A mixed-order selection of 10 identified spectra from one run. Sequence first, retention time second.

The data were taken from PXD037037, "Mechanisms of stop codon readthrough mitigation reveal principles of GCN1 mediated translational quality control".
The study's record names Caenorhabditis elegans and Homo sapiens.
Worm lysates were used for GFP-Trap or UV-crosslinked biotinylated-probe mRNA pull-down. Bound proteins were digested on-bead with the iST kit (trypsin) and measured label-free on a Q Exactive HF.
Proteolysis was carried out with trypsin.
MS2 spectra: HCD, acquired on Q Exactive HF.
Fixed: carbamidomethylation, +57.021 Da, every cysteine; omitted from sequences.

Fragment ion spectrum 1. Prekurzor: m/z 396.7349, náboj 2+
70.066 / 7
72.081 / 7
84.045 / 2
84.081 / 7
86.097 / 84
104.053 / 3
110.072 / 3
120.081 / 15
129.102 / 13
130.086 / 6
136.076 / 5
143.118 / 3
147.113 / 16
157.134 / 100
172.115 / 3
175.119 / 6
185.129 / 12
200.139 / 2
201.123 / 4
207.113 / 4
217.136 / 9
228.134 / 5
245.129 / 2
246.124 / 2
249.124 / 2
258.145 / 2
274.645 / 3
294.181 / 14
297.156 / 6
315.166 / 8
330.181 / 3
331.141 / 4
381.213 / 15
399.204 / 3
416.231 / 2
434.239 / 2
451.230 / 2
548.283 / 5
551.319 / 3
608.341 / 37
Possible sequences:
- AIGGISFK - high, 99%
Peak identities: [(84.081, "immonium K-NH3"), (86.097, "immonium L/I"), (120.081, "immonium F"), (129.102, "y1-H2O"), (130.086, "y1-NH3"), (147.113, "y1"), (157.134, "a2"), (185.129, "b2"), (201.123, "internal IS"), (228.134, "internal IGG"), (258.145, "internal GIS"), (294.181, "y2"), (315.166, "internal GGIS"), (381.213, "y3"), (551.319, "y5"), (608.341, "y6")]
Retention time: 76.3 min

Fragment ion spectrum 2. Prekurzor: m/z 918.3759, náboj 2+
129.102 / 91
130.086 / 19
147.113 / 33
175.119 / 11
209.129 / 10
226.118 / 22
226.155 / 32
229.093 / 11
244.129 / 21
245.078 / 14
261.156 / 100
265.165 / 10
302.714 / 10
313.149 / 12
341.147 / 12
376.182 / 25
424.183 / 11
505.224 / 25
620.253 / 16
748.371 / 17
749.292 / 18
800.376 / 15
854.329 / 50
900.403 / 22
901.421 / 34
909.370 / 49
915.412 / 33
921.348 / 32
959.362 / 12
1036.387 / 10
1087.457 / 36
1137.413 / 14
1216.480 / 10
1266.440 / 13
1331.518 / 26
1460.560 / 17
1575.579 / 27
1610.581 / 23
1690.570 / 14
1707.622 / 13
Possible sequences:
- KPGGTEETDGDEDEDNK - high, 99%
Peak identities: [(129.102, "y1-H2O"), (130.086, "y1-NH3"), (147.113, "y1"), (209.129, "b2-NH3"), (226.155, "b2"), (244.129, "y2-NH3"), (245.078, "internal DE"), (261.156, "y2"), (265.165, "b3-H2O"), (313.149, "internal PGGT"), (376.182, "y3"), (505.224, "y4"), (620.253, "y5"), (749.292, "y6"), (800.376, "b8"), (854.329, "y16^2"), (909.370, "precursor-H2O^2"), (915.412, "b9"), (921.348, "y8"), (1036.387, "y9"), (1087.457, "b11"), (1137.413, "y10"), (1216.480, "b12"), (1266.440, "y11"), (1331.518, "b13"), (1460.560, "b14"), (1575.579, "b15"), (1610.581, "y15"), (1707.622, "y16")]
Retention time: 11.3 min

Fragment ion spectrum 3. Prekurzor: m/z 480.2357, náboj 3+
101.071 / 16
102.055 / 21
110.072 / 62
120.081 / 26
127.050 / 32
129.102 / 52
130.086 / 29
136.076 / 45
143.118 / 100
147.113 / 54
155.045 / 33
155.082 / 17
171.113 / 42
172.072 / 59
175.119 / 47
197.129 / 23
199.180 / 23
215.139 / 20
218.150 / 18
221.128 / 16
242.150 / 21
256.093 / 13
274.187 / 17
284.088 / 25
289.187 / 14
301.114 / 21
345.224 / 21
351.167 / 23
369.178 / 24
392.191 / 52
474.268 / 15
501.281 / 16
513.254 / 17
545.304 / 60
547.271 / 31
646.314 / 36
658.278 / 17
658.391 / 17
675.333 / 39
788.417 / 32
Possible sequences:
- GNEILEHGGEEVR - high, 99%
Peak identities: [(102.055, "immonium E"), (110.072, "immonium H"), (155.045, "b2-NH3"), (172.072, "b2"), (175.119, "y1"), (274.187, "y2"), (284.088, "b3-NH3"), (301.114, "b3"), (392.191, "y7^2"), (513.254, "y9^2"), (646.314, "y6")]
Retention time: 46.3 min

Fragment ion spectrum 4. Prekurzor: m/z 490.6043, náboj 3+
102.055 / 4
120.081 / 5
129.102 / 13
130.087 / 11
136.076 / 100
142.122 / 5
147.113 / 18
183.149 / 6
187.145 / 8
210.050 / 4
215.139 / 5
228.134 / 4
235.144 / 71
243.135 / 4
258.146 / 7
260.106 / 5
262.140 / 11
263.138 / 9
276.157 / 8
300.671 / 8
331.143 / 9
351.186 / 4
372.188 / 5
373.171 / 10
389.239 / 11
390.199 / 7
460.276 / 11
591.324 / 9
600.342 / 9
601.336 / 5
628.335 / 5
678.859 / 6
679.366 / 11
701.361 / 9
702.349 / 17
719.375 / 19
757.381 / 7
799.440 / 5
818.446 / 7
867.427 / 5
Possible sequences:
- LTERLEGAPIQDK - high, 99%
Peak identities: [(102.055, "immonium E"), (129.102, "y1-H2O"), (130.087, "y1-NH3"), (147.113, "y1"), (187.145, "a2"), (215.139, "b2"), (262.140, "y2"), (300.671, "y5^2"), (372.188, "y3-H2O"), (373.171, "y3-NH3"), (390.199, "y3"), (600.342, "y5"), (628.335, "y11^2"), (678.859, "y12^2")]
Retention time: 58.8 min

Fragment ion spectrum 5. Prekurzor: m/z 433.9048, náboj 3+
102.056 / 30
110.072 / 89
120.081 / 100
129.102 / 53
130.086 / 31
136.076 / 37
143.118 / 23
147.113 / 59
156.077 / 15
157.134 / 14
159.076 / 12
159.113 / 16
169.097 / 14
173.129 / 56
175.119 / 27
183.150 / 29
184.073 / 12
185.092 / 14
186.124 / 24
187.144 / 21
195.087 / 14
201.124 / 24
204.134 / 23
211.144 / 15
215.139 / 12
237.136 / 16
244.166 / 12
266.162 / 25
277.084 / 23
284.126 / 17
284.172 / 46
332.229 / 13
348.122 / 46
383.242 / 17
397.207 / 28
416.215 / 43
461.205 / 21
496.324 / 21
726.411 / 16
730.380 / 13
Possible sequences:
- M(ox)EALITELVHK - high, 99%
Peak identities: [(102.056, "immonium E"), (110.072, "immonium H"), (129.102, "y1-H2O"), (130.086, "y1-NH3"), (147.113, "y1"), (266.162, "y2-H2O"), (277.084, "b2"), (284.126, "b3-CH4SO"), (284.172, "y2"), (348.122, "b3"), (383.242, "y3"), (397.207, "b4-CH4SO"), (461.205, "b4"), (496.324, "y4"), (726.411, "y6")]
Retention time: 99.6 min

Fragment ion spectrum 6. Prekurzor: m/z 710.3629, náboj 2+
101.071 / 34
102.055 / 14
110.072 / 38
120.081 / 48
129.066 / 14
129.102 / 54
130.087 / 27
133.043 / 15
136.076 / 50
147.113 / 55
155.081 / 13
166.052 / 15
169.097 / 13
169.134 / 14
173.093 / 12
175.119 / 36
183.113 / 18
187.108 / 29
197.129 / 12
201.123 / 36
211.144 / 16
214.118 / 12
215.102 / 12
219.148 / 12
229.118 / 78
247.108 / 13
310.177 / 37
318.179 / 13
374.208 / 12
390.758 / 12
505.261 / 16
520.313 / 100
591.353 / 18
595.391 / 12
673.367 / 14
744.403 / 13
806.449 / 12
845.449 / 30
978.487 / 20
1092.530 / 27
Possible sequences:
- IDVNGDNTAPLYK - high, 99%
Peak identities: [(129.102, "y1-H2O"), (130.087, "y1-NH3"), (136.076, "immonium Y"), (147.113, "y1"), (155.081, "internal TA-H2O"), (169.097, "internal AP"), (173.093, "internal TA"), (187.108, "internal DV-CO"), (201.123, "a2"), (211.144, "internal PL"), (214.118, "internal VN"), (215.102, "internal DV"), (229.118, "b2"), (310.177, "y2"), (374.208, "internal PLY"), (520.313, "y4"), (591.353, "y5"), (806.449, "y7"), (978.487, "y9"), (1092.530, "y10")]
Retention time: 75.6 min

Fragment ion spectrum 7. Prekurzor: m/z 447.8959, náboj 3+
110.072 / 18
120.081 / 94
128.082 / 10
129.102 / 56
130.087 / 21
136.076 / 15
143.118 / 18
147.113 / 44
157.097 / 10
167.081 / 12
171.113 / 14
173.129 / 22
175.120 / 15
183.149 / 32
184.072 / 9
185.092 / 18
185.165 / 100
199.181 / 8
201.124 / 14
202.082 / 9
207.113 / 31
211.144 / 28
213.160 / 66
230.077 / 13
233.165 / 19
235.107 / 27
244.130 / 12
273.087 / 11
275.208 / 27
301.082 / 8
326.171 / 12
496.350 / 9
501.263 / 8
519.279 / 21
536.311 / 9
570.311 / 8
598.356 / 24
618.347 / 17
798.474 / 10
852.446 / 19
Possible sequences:
- NDFISFVEDKK - high, 99%
Peak identities: [(120.081, "immonium F"), (129.102, "y1-H2O"), (130.087, "y1-NH3"), (147.113, "y1"), (202.082, "a2"), (230.077, "b2"), (275.208, "y2"), (501.263, "y4-H2O"), (519.279, "y4"), (618.347, "y5"), (852.446, "y7")]
Retention time: 102.4 min

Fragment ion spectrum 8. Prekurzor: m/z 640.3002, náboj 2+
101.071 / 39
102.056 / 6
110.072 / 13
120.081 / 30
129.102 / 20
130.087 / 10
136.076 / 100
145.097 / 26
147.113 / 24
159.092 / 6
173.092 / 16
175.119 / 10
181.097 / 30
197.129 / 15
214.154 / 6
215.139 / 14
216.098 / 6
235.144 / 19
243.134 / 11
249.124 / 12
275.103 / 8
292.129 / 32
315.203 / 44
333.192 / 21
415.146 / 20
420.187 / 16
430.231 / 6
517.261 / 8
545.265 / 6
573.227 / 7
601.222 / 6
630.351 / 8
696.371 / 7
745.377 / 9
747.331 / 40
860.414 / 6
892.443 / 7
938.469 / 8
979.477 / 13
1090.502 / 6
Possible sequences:
- YQQIPSDDWK - high, 99%
Peak identities: [(101.071, "immonium Q"), (129.102, "y1-H2O"), (130.087, "y1-NH3"), (136.076, "immonium Y"), (147.113, "y1"), (159.092, "immonium W"), (275.103, "b2-NH3"), (292.129, "b2"), (333.192, "y2"), (415.146, "internal PSDD"), (420.187, "b3"), (601.222, "internal PSDDW"), (747.331, "y6"), (860.414, "y7")]
Likely interfering peptide: TAQSFDLSDPAK (2+, m/z 640.31): b2 173.092, y3 315.203, y4 430.231, y5 517.261, y7 745.377, y8 892.443, y9 979.477
Retention time: 71.1 min

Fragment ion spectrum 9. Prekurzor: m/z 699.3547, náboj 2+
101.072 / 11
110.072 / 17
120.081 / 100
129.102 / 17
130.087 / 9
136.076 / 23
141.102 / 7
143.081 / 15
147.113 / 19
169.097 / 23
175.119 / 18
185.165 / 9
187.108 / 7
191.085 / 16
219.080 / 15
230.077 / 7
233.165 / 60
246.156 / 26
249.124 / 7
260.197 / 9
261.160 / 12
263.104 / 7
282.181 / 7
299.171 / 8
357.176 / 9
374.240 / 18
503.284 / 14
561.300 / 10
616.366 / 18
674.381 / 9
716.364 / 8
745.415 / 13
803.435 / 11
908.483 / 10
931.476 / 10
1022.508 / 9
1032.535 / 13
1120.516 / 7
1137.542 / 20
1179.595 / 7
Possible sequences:
- IFDNYELENLK - high, 99%
Peak identities: [(120.081, "immonium F"), (129.102, "y1-H2O"), (130.087, "y1-NH3"), (136.076, "immonium Y"), (147.113, "y1"), (230.077, "internal DN"), (233.165, "a2"), (260.197, "y2"), (261.160, "b2"), (263.104, "internal FD"), (357.176, "internal LEN"), (374.240, "y3"), (503.284, "y4"), (616.366, "y5"), (745.415, "y6"), (1022.508, "y8"), (1137.542, "y9")]
Likely interfering peptide: SMFTQEISLDAR (2+, m/z 699.34): y1 175.119, b2 219.080, y2 246.156, y5 561.300, y6 674.381, y9 1032.535, y10 1179.595
Retention time: 114.8 min

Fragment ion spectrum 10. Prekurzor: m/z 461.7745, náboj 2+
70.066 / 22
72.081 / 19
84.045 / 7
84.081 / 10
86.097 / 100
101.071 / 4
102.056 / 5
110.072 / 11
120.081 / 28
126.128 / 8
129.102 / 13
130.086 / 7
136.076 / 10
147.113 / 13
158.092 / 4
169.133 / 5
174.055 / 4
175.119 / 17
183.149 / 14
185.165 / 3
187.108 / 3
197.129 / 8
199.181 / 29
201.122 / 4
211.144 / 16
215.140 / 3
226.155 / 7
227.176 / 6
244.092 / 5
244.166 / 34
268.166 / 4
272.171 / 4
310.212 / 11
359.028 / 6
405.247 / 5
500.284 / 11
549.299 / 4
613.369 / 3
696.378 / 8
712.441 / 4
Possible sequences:
- LLFTGFPK - high, 98%
Peak identities: [(70.066, "immonium P"), (84.081, "immonium K-NH3"), (86.097, "immonium L/I"), (120.081, "immonium F"), (129.102, "y1-H2O"), (130.086, "y1-NH3"), (147.113, "y1"), (199.181, "a2"), (226.155, "y2-H2O"), (227.176, "b2"), (244.166, "y2"), (549.299, "y5"), (696.378, "y6")]
Retention time: 122.3 min